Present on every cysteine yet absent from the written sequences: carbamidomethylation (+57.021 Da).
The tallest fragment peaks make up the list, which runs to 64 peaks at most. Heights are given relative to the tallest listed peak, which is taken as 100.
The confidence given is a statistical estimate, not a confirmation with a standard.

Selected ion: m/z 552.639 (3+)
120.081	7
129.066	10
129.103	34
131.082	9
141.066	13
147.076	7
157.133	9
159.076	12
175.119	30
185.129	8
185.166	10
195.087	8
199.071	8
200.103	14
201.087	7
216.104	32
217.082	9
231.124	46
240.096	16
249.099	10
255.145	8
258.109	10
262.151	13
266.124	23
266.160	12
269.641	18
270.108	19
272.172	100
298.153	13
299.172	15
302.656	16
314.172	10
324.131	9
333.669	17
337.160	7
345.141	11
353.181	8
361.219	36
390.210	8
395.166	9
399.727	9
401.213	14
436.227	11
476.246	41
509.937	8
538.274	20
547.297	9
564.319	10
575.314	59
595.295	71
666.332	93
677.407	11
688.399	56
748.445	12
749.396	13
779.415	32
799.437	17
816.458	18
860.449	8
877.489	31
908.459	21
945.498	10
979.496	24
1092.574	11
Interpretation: KHQAVLAEIAGHEPR - 0.99
Chemical formula: C72H118N24O21 | Monoisotopic mass: 1654.8903 Da | Bonds covered: 12 of 14 | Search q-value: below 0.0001 | Protein: Spectrin alpha actinin (EmuJ_000151600, A0A087VZH0) | Species: Echinococcus multilocularis | Residues the ladder does not order: Q3-V5
Interpreted peaks: {"129.066": "int AG", "157.133": "int LA-CO", "175.119": "y1", "185.129": "int LA", "195.087": "int GH", "200.103": "int QA", "201.087": "int AE", "255.145": "y2-NH3", "266.124": "int HQ", "266.160": "b2", "269.641": "y4^2+", "272.172": "y2", "298.153": "y5^2+", "299.172": "int QAV", "314.172": "int LAE", "324.131": "int GHE", "333.669": "y6^2+", "337.160": "int HQA", "390.210": "y7^2+", "395.166": "int AGHE", "401.213": "y3", "436.227": "int HQAV", "509.937": "y14^3+", "538.274": "y4", "547.297": "b5-NH3", "564.319": "b5", "595.295": "y5", "666.332": "y6", "677.407": "b6", "748.445": "b7", "779.415": "y7", "877.489": "b8", "908.459": "y8", "979.496": "y9", "1092.574": "y10"}

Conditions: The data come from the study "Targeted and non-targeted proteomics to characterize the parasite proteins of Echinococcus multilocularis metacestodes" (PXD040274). Organism(s): Echinococcus multilocularis. The sample: material: metacestode vesicle tissue; method: nanoLC C18, Q Exactive, data-dependent label-free. Proteins were proteolysed with trypsin. These are HCD spectra.